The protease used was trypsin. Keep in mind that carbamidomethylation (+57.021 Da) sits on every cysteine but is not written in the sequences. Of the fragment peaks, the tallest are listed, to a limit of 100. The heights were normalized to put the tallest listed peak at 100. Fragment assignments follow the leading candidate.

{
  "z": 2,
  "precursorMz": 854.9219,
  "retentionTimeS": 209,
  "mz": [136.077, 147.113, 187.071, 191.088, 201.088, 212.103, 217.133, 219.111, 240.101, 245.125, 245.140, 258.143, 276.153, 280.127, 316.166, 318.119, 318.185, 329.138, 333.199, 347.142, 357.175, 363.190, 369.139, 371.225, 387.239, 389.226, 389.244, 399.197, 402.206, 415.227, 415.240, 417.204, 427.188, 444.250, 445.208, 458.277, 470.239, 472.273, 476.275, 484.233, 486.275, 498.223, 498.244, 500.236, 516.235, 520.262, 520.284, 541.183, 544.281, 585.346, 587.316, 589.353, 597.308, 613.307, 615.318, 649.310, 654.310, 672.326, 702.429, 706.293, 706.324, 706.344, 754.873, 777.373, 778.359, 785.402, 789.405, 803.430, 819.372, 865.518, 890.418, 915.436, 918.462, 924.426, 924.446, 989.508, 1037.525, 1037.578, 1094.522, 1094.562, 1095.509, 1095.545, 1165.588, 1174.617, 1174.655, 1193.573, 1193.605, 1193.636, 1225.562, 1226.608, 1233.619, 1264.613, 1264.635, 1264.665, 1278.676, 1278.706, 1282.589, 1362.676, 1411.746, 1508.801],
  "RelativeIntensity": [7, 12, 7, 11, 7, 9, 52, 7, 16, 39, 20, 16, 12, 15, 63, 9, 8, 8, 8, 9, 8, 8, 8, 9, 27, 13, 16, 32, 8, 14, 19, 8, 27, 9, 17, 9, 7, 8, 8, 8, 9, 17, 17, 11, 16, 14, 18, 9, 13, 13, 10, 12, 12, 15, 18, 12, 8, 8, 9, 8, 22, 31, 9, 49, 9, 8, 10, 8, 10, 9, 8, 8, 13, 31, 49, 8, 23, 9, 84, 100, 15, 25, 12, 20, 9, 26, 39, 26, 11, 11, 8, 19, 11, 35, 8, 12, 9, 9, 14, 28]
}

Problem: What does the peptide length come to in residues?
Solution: A total of 16 residues.

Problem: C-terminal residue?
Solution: K = lysine.

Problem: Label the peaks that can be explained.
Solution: 147.113: y1 +K, 276.153: y2 +E, 389.244: y3 +L, 520.284: y4 +M, 649.310: y5 +E, 706.344: y6 +G, 777.373: y7 +A, 924.446: y8 +F, 1037.525: y9 +L, 1094.562: y10 +G, 1193.636: y11 +V, 597.308: y11²⁺, 1264.665: y12 +A, 1411.746: y13 +F, 1508.801: y14 +P, 201.088: b2 +EA, 445.208: b4 +PF, 615.318: b6 +AV, 672.326: b7 +G, 258.143: y2-H2O, 371.225: y3-H2O, 280.127: b3-H2O, 498.244: b5-H2O, 587.316: a6, 316.166: internal-APF

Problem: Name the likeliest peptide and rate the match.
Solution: EAPFAVGLFAGEMLEK
Match probability: 0.99

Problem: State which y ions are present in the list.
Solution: y1, y2, y3, y4, y5, y6, y7, y8, y9, y10, y11, y12, y13 and y14.

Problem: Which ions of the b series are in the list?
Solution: b2, b4, b6 and b7.

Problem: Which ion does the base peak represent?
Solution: m/z 1094.562 represents y10, namely the last 10 residues (GLFAGEMLEK), charge 1+.